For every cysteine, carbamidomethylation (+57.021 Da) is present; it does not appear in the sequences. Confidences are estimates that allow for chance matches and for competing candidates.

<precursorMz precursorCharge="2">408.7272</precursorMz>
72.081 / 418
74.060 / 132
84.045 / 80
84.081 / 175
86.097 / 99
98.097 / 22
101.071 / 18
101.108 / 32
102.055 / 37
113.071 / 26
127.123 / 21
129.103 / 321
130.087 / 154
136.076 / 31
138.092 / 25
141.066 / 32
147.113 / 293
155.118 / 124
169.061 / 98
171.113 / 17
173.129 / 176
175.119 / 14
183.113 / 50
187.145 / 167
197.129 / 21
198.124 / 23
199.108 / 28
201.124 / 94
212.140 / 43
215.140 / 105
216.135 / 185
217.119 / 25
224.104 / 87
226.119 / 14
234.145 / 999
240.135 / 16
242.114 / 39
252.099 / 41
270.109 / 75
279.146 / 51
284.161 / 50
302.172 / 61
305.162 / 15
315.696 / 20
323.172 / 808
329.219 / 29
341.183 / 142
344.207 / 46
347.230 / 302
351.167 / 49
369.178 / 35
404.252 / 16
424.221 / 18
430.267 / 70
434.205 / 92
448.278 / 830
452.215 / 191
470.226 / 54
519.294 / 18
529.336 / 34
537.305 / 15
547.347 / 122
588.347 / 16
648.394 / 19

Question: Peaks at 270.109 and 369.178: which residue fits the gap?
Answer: gap=99.069; residue=valine (V); residue mass=99.068

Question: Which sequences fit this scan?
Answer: (-18.01)-EGTVTLSK (99%)

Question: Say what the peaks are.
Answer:
- 147.113: y1
- 234.145: y2
- 347.230: y3
- 448.278: y4
- 547.347: y5
- 648.394: y6
- 169.061: b2
- 270.109: b3
- 369.178: b4
- 470.226: b5
- 129.103: y1-H2O
- 130.087: y1-NH3
- 216.135: y2-H2O
- 217.119: y2-NH3
- 329.219: y3-H2O
- 430.267: y4-H2O
- 529.336: y5-H2O
- 315.696: y6-H2O 2+
- 344.207: y7-H2O 2+
- 252.099: b3-H2O
- 351.167: b4-H2O
- 452.215: b5-H2O
- 84.045: a1
- 141.066: a2
- 242.114: a3
- 341.183: a4
- 173.129: int(TV-CO)
- 183.113: int(TV-H2O)
- 187.145: int(TL-CO)
- 197.129: int(TL-H2O)
- 201.124: int(TV)
- 215.140: int(TL)
- 284.161: int(TVT-H2O)
- 302.172: int(TVT)
- 72.081: imm(V)
- 74.060: imm(T)
- 84.081: imm(K-NH3)
- 86.097: imm(L/I)
- 101.108: imm(K)
- 102.055: imm(E)

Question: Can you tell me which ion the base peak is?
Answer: m/z 234.145: y2, the last 2 residues (SK), charge 1+.